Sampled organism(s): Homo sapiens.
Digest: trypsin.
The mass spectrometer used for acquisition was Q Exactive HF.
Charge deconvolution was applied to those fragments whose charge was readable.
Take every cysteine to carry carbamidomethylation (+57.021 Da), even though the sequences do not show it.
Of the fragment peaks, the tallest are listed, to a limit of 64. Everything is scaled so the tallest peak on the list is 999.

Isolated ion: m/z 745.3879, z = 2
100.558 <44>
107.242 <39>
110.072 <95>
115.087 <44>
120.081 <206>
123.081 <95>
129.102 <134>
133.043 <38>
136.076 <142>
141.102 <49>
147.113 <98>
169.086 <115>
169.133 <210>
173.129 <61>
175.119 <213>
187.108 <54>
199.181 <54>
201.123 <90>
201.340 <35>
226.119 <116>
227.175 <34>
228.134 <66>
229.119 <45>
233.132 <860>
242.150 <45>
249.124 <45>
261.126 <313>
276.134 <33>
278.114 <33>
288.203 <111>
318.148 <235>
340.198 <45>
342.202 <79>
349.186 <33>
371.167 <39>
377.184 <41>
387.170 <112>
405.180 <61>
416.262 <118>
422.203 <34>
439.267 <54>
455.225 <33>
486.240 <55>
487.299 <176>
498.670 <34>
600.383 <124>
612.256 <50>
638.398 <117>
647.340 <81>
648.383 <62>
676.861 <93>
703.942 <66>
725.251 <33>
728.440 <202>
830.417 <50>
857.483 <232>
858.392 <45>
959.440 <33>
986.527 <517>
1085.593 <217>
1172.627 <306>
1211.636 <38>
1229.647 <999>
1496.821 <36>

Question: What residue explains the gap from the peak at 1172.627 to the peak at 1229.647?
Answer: Observed difference: 57.020. Matching residue: glycine (G). Residue mass: 57.021.

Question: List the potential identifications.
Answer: M(ox)IGSVEEQLAQLR
Match probability: 99%

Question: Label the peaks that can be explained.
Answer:
175.119 y1
187.108 SV internal
201.123 VE-CO internal
229.119 VE internal
233.132 a2
242.150 QL internal
261.126 b2
288.203 y2
318.148 b3
377.184 a4
387.170 b4-H2O
405.180 b4
416.262 y3
486.240 b5-H2O
487.299 y4
600.383 y5
728.440 y6
857.483 y7
986.527 y8
1085.593 y9
1172.627 y10
1211.636 y11-H2O
1229.647 y11

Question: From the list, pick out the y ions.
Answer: y1, y2, y3, y4, y5, y6, y7, y8, y9, y10 and y11.